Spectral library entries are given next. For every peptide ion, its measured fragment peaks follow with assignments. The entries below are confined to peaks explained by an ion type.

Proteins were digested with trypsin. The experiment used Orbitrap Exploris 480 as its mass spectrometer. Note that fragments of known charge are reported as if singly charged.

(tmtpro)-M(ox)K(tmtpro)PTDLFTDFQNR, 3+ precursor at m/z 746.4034
120.080 30 imm F
175.119 32 y1
305.214 46 whole tag
564.286 84 y4
780.364 13 y6
1040.515 71 y8
1155.543 14 y9
1353.642 100 y11
Certainty: 0.99